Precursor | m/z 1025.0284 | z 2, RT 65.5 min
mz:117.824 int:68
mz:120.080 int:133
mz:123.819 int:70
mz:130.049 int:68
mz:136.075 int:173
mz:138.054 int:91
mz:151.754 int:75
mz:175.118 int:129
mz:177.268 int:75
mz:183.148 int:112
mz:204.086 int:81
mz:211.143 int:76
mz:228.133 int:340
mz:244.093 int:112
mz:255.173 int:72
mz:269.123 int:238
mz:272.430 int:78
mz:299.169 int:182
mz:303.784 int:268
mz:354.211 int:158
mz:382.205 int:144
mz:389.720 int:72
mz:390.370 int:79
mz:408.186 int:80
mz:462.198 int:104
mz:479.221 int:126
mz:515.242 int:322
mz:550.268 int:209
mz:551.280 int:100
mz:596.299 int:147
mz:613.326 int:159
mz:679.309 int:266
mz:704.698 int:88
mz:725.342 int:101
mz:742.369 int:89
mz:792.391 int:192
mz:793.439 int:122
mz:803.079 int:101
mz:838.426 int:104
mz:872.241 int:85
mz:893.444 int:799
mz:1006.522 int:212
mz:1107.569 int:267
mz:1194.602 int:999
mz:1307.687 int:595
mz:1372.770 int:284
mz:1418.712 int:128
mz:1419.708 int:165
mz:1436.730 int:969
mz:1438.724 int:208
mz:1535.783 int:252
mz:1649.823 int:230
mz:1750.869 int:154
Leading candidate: LNATNVELSTITVE[+14.0157]NNFR
Assignment confidence: 50%
Lower-ranked matches: n/a
Neutral mass: 2048.042 Da
Fragment assignments: 175.12 y1 | 550.27 y4 | 792.39 y6 | 893.44 y7 | 1006.52 y8 | 1107.57 y9 | 1194.60 y10 | 1307.69 y11 | 1436.73 y12 | 1535.78 y13 | 1649.82 y14 | 1750.87 y15 | 228.13 b2 | 299.17 b3 | 613.33 b6 | 742.37 b7 | 1418.71 y12-18 | 1419.71 y12-17 | 382.21 b4-18 | 596.30 b6-17 | 725.34 b7-17 | 838.43 b8-17 | 120.08 F immonium

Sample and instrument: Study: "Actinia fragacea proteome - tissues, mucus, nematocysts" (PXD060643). Sample species: Actinia fragacea. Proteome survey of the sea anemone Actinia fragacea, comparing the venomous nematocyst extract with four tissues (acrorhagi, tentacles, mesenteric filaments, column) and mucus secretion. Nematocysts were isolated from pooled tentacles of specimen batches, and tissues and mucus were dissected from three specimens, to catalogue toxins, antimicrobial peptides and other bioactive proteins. Enzyme used for proteolysis: trypsin. Tandem mass spectra were obtained on Q Exactive HF by means of HCD fragmentation.